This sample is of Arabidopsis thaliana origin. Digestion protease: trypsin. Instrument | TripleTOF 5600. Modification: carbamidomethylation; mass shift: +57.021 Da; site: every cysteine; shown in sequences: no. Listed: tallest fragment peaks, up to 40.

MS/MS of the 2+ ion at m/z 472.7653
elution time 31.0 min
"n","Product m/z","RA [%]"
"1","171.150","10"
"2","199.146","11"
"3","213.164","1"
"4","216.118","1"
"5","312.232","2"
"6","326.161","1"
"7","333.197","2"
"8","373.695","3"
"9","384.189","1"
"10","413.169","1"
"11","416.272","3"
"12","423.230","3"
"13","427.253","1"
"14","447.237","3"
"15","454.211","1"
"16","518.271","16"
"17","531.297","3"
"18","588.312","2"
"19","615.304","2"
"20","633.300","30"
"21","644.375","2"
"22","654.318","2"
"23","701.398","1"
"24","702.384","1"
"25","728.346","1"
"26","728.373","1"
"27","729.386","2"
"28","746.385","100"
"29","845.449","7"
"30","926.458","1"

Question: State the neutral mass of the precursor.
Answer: 943.516 Da, from (m/z − 1.00728) × 2.

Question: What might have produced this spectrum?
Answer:
- VVLDANTGR	99%

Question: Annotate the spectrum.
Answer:
ion	m/z
y7	746.385
y6	633.300
y5	518.271
b2	199.146
a2	171.150
y8	845.449
y8++	423.230
y7++	373.695
y4	447.237
b3	312.232
y7-H2O	728.373
b4	427.253

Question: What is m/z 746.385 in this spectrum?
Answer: The peak at m/z 746.385 is the ion y7, which here means the last 7 residues (LDANTGR), charge 1+.

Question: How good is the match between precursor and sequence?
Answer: Theoretical m/z = 472.7616, thus error = +7.8 ppm.

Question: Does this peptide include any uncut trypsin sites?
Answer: Missed sites: 0.